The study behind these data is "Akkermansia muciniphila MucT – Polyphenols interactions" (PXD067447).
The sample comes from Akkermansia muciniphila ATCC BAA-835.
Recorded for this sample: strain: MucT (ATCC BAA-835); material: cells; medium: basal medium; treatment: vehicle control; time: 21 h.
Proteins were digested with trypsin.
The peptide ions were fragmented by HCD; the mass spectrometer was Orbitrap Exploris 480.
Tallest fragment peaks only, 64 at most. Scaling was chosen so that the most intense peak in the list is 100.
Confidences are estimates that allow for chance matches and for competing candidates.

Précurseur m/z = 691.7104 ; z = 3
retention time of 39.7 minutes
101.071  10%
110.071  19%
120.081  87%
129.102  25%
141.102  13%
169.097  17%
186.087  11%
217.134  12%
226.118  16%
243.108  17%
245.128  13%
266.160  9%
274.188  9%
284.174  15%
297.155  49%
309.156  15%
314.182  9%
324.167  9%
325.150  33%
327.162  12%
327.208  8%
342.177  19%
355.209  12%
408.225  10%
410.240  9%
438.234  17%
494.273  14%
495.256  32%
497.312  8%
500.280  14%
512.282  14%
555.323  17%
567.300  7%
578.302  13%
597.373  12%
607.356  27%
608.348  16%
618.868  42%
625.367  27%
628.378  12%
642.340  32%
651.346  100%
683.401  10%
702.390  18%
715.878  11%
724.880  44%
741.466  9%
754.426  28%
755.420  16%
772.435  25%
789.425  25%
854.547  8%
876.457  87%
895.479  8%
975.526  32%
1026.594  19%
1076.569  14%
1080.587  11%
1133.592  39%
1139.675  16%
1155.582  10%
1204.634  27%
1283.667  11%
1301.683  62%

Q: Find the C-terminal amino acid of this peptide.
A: Lysine, K.

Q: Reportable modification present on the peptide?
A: No.

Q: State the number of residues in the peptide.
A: 21 residues.

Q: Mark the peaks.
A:
a1+	101.071
imm. H	110.071
imm. F	120.081
y1-H2O+	129.102
internal-PA-CO	141.102
internal-PA	169.097
b2+	186.087
internal-FP-CO	217.134
internal-PAG	226.118
b3+	243.108
internal-FP	245.128
y2-H2O+	266.160
y2+	284.174
a4+	314.182
b4-H2O+	324.167
b4-NH3+	325.150
b4+	342.177
y3+	355.209
b5-NH3+	438.234
b6-H2O+	494.273
b6-NH3+	495.256
b6+	512.282
y5+	555.323
y11++	567.300
a7+	597.373
b7-H2O+	607.356
b7+	625.367
y13-H2O++	642.340
y13++	651.346
y6+	702.390
y14-H2O++	715.878
y14++	724.880
b8-H2O+	754.426
b8+	772.435
y7+	789.425
y8+	876.457
y9+	975.526
y10+	1076.569
b12-H2O+	1080.587
y11+	1133.592
y12+	1204.634
y13-H2O+	1283.667
y13+	1301.683

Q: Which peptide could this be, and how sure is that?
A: QGGVLGIFPAGTVSSFSLAHK (0.99)